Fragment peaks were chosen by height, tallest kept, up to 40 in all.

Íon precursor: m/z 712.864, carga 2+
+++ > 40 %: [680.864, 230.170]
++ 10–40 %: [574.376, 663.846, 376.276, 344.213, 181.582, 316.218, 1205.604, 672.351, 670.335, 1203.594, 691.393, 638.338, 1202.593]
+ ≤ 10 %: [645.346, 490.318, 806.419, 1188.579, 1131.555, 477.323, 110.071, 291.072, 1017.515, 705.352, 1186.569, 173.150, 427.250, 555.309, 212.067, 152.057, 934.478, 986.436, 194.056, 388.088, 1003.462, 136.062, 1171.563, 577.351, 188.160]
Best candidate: [TMT6plex]-NM[Oxidation]QDNSNK[TMT6plex], almost certain, 99%
Theoretical neutral mass: 1423.7131 Da
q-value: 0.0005
Protein: Uncharacterized protein (PF3D7_0721800, Q8IBN3)
Residues: 4-11
Species: Plasmodium falciparum
Order not shown by the fragments: none
Peaks accounted for:
230.170 whole tag
316.218 a1
344.213 b1
376.276 y1
427.250 b2-CH4SO
490.318 y2
555.309 b3-CH4SO
577.351 y3
670.335 b4-CH4SO
680.864 precursor-CH4SO 2+
691.393 y4
806.419 y5
934.478 y6
1017.515 y7-CH4SO

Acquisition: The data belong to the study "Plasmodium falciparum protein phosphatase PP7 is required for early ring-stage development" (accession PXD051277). The biological material was derived from Plasmodium falciparum 3D7. enzyme=trypsin. MS/MS on Orbitrap Eclipse, fragmentation by HCD.